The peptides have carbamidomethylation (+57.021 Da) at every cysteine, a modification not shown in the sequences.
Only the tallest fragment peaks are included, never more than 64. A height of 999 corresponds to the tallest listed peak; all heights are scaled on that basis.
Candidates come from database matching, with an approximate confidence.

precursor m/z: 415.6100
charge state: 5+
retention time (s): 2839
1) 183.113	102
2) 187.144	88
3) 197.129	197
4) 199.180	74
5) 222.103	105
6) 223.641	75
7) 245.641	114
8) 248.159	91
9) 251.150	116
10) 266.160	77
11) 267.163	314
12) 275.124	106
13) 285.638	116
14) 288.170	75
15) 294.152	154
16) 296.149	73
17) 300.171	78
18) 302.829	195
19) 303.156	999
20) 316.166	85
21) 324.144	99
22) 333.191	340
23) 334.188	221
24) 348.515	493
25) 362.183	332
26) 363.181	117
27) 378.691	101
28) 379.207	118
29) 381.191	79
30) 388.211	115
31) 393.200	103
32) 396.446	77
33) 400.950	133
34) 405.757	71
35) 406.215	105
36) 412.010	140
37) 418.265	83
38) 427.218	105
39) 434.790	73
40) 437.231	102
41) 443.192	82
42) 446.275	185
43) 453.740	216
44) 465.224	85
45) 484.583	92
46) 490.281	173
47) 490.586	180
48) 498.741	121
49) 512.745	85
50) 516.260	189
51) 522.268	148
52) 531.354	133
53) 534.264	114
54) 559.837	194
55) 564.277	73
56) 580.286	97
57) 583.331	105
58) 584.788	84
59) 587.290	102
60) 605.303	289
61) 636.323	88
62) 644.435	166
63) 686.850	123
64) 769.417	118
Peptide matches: {"[Gln->pyro-Glu]-QLHKDPTLDHHWHLWK": 0.90}
Modifications: cyclisation to pyroglutamate on the N-terminus; Chemical formula: C98H136N28O23; Calculated monoisotopic mass: 2073.0333 Da; Intensity explained: 66%; Bond coverage: 11 of 15; Protein: Cathepsin S (CTSS, P25774); Species: Homo sapiens; Precursor neutral mass: 2073.014 Da; Residues the ladder does not order: Q1-H3, L8-D9, W15-K16
Explained peaks:
333.191: y2
446.275: y3
223.641: y3++
583.331: y4
769.417: y5
453.740: y6++
302.829: y6+++
522.268: y7++
348.515: y7+++
636.323: y9++
686.850: y10++
490.586: y11+++
362.183: b3
490.281: b4
245.641: b4++
605.303: b5
303.156: b5++
516.260: b9++
584.788: b10++
316.166: y2-NH3
587.290: b5-H2O
294.152: b5-H2O++
393.200: b7-H2O++
197.129: a2
334.188: a3
412.010: precursor-H2O^5
251.150: internal LH
266.160: internal HK
275.124: internal HH
296.149: internal HW-CO
300.171: internal LW
324.144: internal HW
427.218: internal DPTL
437.231: internal WHL
564.277: internal PTLDH

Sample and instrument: The biological source of the sample is Homo sapiens. Experimental condition: material: exosomes (extracellular vesicles) from AML blasts; clinical group: acute myeloid leukemia; method: LC-MS/MS, Q Exactive. MS2 fragmentation method: HCD.